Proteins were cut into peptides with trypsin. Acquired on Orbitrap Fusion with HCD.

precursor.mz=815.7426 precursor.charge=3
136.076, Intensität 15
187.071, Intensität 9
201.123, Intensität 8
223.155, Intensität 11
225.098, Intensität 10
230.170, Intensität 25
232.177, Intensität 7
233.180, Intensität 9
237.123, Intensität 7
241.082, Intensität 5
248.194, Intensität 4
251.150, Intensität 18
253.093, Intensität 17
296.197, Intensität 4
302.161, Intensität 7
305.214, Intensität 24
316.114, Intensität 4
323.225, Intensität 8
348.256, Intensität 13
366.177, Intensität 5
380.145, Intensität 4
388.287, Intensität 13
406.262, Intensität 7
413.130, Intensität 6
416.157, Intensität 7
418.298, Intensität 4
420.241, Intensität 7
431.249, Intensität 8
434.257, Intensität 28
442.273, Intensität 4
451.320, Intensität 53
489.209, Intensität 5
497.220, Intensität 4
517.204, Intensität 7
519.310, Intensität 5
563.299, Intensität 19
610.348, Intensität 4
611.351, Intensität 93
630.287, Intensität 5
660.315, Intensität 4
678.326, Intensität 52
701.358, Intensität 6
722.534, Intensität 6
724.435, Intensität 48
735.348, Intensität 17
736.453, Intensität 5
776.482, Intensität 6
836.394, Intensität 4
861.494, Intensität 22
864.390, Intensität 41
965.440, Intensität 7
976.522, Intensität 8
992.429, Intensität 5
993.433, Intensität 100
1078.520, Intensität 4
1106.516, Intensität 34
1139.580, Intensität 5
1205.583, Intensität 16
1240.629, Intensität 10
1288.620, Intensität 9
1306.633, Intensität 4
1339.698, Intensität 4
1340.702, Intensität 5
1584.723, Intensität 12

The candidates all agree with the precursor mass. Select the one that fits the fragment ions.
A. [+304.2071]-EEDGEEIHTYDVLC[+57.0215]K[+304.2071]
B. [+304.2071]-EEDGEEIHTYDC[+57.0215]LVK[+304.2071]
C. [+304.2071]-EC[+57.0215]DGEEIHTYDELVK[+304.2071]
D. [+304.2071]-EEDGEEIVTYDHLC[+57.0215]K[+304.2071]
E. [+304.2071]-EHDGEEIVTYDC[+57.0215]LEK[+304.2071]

D.

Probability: 0.99
Annotated peaks:
ion	m/z
imm. Y	136.076
internal GE	187.071
internal VT	201.123
internal HL-CO	223.155
internal DH-CO	225.098
internal HL	251.150
internal DH	253.093
intact tag	305.214
internal GEE	316.114
internal DHL	366.177
internal TYD	380.145
a1	406.262
internal YDH	416.157
y4++	431.249
b1	434.257
y1	451.320
internal TYDH	517.204
b2	563.299
y2	611.351
b3-H2O	660.315
b3	678.326
y3	724.435
b4	735.348
a5	836.394
y4	861.494
b5	864.390
a6	965.440
y5	976.522
b6	993.433
a7	1078.520
b7	1106.516
y6	1139.580
b8	1205.583
y7	1240.629
b9-H2O	1288.620
b9	1306.633
y8	1339.698
y8 iso1	1340.702
b11	1584.723